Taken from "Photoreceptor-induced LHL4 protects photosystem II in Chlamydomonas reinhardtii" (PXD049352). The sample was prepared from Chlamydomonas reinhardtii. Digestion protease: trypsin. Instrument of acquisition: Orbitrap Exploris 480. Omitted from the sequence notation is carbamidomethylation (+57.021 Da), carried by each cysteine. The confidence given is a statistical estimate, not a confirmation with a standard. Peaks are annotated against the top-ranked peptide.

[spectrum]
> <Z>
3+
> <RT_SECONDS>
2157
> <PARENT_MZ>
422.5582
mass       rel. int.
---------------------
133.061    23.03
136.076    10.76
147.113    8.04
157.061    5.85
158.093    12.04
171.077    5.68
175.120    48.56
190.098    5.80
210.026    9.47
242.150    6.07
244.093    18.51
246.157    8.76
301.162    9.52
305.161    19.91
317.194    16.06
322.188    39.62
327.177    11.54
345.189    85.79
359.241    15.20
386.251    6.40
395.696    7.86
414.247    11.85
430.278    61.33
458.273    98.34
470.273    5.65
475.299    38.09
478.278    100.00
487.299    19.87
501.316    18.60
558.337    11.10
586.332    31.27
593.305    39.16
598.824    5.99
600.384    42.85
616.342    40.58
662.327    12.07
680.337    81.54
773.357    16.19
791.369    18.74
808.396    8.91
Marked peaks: y1-NH3 = 158.093, y1 = 175.120, internal LQ = 242.150, y2-NH3 = 305.161, a3 = 317.194, y2 = 322.188, b3-H2O = 327.177, b3 = 345.189, y7-H2O(2+) = 395.696, a4 = 430.278, b4 = 458.273, y4 = 478.278, a5 = 558.337, b5 = 586.332, y5 = 593.305, y6-H2O = 662.327, y6 = 680.337, y7-NH3 = 791.369, y7 = 808.396
Peptide: RSTLQSDGVFR [very high]
Modifications: none; Calculated monoisotopic mass: 1264.6524 Da; Cleavages seen: 7 of 10; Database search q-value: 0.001; Organism: Chlamydomonas reinhardtii; Precursor neutral mass: 1264.653 Da